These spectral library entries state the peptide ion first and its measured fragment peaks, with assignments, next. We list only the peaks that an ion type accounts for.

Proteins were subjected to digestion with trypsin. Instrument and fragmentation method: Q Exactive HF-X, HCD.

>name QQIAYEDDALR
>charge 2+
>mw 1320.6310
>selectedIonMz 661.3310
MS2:
[101.073,12] = a1
[136.077,11] = immonium Y
[175.121,20] = y1
[185.131,5] = IA internal
[239.117,42] = b2-18
[240.100,42] = b2-17
[257.127,32] = b2
[288.205,4] = y2
[352.202,16] = b3-18
[353.186,62] = b3-17
[359.244,26] = y3
[370.213,8] = b3
[423.241,9] = b4-18
[424.224,23] = b4-17
[474.273,23] = y4
[589.301,23] = y5
[652.328,100] = parent-18^2
[718.345,51] = y6
[881.411,75] = y7
[945.409,5] = b8-18
[952.448,96] = y8
[1065.534,62] = y9
$$$$
P(correct): 99%

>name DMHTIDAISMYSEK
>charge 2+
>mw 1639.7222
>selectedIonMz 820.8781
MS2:
[110.073,94] = immonium H
[129.104,78] = y1-18
[136.077,45] = immonium Y
[147.115,89] = y1
[363.191,52] = y3
[366.128,32] = b3-18
[384.137,100] = b3
[485.186,47] = b4
[526.261,42] = y4
[657.301,32] = y5
[688.837,84] = y12-18^2
[697.845,73] = y12^2
[744.335,48] = y6
[811.876,82] = parent-18^2
[928.455,32] = y8
[1043.480,66] = y9
[1156.568,67] = y10
[1257.618,84] = y11
$$$$
P(correct): 99%

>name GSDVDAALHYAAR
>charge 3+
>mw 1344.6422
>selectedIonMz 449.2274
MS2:
[110.073,78] = immonium H
[117.067,51] = a2
[127.052,29] = b2-18
[136.077,24] = immonium Y
[145.063,44] = b2
[159.078,13] = DA-28 internal
[175.121,27] = y1
[187.074,26] = DA internal
[187.110,81] = DV-28 internal
[215.105,31] = DV internal
[242.080,57] = b3-18
[258.112,38] = DAA internal
[260.091,30] = b3
[309.165,55] = y5^2
[317.197,24] = y3
[330.134,23] = DVD internal
[365.708,26] = y6^2
[401.227,25] = y7^2
[436.746,50] = y8^2
[443.222,13] = parent-18^3
[480.262,85] = y4
[494.260,100] = y9^2
[543.795,45] = y10^2
[601.311,31] = y11^2
[617.323,100] = y5
[730.408,45] = y6
[801.446,30] = y7
[872.482,17] = y8
[987.513,26] = y9
$$$$
P(correct): 99%

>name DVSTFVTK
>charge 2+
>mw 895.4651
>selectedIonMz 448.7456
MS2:
[120.082,10] = immonium F
[129.104,11] = y1-18
[130.088,4] = y1-17
[147.115,9] = y1
[187.110,100] = a2
[215.105,13] = b2
[230.152,2] = y2-18
[248.164,16] = y2
[318.149,13] = STF-18 internal
[336.159,9] = STF internal
[347.233,6] = y3
[435.230,4] = VSTF internal
[494.305,6] = y4
[595.354,5] = y5
[664.372,3] = y6-18
[682.385,42] = y6
$$$$
P(correct): 99%

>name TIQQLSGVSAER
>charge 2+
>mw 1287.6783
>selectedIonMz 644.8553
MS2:
[101.073,31] = immonium Q
[175.121,20] = y1
[187.147,94] = a2
[215.142,37] = b2
[325.191,8] = b3-18
[343.202,18] = b3
[353.186,11] = y7^2
[370.214,8] = IQQ internal
[462.240,31] = y4
[471.264,12] = b4
[528.782,66] = y10-18^2
[561.305,12] = y5
[584.348,7] = b5
[618.329,43] = y6
[705.361,100] = y7
[818.446,58] = y8
[946.508,50] = y9
[1057.545,13] = y10-17
[1074.566,38] = y10
$$$$
P(correct): 99%

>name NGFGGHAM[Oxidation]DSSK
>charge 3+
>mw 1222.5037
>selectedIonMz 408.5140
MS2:
[110.073,21] = immonium H
[120.083,78] = immonium F
[129.104,29] = y1-18
[130.088,10] = y1-17
[144.078,7] = a2
[147.115,14] = y1
[172.073,9] = b2
[177.104,15] = GF-28 internal
[195.090,4] = GH internal
[205.100,4] = GF internal
[234.148,7] = y2
[252.113,15] = GGH internal
[319.144,4] = b3
[321.180,17] = y3
[323.151,6] = GGHA internal
[364.177,11] = y7-64^2
[392.687,6] = y8-64^2
[396.176,19] = y7^2
[421.198,39] = y9-64^2
[424.685,15] = y8^2
[444.192,11] = y9-18^2
[453.198,100] = y9^2
[494.735,12] = y10-64^2
[519.246,5] = y5-64
[523.246,9] = y11-64^2
[526.733,15] = y10^2
[555.244,17] = y11^2
[583.246,6] = y5
[590.288,11] = y6-64
[654.287,17] = y6
[905.387,4] = y9
$$$$
P(correct): 99%